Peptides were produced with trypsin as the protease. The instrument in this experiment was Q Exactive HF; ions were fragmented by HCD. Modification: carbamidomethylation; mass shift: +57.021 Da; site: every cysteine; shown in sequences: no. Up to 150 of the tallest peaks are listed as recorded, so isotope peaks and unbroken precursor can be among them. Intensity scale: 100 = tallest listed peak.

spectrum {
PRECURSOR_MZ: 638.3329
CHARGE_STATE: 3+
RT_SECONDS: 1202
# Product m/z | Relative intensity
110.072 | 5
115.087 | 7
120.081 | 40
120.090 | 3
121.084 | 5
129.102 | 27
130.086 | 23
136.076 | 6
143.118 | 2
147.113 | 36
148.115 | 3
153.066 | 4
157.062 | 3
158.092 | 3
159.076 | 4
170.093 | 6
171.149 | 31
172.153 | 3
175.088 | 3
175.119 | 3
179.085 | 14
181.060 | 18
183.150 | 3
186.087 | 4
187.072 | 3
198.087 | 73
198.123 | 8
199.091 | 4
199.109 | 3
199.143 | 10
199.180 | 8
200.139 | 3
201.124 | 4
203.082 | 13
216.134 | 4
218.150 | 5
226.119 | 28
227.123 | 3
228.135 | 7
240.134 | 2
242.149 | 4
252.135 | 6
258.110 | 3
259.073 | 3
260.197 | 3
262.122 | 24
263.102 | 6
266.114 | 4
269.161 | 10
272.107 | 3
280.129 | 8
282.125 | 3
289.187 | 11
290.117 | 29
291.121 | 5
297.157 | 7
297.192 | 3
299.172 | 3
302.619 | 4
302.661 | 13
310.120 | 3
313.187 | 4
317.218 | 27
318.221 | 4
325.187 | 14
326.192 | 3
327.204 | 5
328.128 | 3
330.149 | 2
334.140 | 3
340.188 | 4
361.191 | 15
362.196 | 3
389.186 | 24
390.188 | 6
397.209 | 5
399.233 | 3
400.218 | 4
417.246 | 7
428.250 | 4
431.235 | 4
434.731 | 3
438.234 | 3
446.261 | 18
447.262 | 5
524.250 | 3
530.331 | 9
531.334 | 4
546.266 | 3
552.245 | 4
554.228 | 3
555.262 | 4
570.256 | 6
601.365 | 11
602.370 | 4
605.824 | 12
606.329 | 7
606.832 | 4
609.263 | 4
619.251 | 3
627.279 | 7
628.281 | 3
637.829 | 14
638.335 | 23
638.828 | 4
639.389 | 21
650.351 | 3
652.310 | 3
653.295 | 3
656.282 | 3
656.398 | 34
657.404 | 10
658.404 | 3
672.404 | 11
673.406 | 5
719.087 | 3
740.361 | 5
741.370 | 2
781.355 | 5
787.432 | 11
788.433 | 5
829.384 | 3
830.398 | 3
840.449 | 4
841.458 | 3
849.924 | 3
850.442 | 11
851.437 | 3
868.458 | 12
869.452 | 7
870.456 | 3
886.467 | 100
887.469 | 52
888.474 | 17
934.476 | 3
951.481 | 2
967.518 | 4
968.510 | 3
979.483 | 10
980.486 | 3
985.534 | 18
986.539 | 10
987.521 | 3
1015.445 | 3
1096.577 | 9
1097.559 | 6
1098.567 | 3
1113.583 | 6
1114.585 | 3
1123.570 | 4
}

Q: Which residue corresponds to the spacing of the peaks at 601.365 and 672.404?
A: The match is alanine (A): gap 71.039, residue mass 71.037.

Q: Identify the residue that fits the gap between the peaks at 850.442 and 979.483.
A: The gap equals 129.041 and corresponds to glutamate (E), which has a residue mass of 129.043.

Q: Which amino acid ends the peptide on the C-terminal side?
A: Lysine [K].

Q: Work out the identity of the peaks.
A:
m/z 110.07: H immonium
m/z 120.08: F immonium
m/z 121.08: F immonium M+1
m/z 129.10: y1-H2O
m/z 130.09: y1-NH3
m/z 147.11: y1
m/z 148.12: y1 M+1
m/z 171.15: a2
m/z 172.15: a2 M+1
m/z 199.14: b2
m/z 200.14: y2-H2O
m/z 201.12: y2-NH3
m/z 218.15: y2
m/z 258.11: internal DAA
m/z 289.19: y3
m/z 313.19: internal ALQ
m/z 327.20: b3
m/z 334.14: internal FDA
m/z 399.23: y4-H2O
m/z 400.22: y4-NH3
m/z 417.25: y4
m/z 530.33: y5
m/z 531.33: y5 M+1
m/z 555.26: b10-NH3^2
m/z 601.37: y6
m/z 602.37: y6 M+1
m/z 672.40: y7
m/z 673.41: y7 M+1
m/z 740.36: b14-NH3^2
m/z 787.43: y8
m/z 788.43: y8 M+1
m/z 850.44: b8
m/z 979.48: b9
m/z 980.49: b9 M+1

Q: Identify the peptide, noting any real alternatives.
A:
1. VVQVHSAEEFDAALQAAK 0.99

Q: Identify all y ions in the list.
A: y1, y2, y3, y4, y5, y6, y7 and y8.

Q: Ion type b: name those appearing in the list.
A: b2, b3, b8 and b9.

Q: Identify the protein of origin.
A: Thioredoxin domain-containing protein (LOC100830706, I1GUK1), residues 82 to 99.